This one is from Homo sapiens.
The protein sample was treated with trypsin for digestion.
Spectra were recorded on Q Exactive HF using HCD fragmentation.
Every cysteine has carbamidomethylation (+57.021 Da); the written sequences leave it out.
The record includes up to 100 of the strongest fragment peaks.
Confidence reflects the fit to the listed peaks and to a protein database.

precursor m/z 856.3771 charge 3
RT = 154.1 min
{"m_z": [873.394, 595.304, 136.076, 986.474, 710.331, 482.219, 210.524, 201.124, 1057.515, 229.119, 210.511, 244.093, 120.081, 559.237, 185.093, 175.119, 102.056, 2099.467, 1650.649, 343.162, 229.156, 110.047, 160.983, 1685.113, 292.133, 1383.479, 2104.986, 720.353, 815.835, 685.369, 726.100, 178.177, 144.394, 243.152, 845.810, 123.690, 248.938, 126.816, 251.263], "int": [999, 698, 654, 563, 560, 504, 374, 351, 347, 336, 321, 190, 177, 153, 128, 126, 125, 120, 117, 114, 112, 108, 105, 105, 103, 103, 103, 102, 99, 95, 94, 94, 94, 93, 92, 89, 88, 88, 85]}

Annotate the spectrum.
175.12	y1 +R
482.22	y3 +CF
595.30	y4 +I
710.33	y5 +D
873.39	y6 +Y
986.47	y7 +L
1057.52	y8 +A
229.12	b2 +VE
343.16	b3 +N
559.24	b5 +TD
201.12	a2
244.09	int EN
102.06	immonium E
120.08	immonium F
136.08	immonium Y

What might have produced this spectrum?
{"VENTDETYSIDNEALYDICFR": "99%"}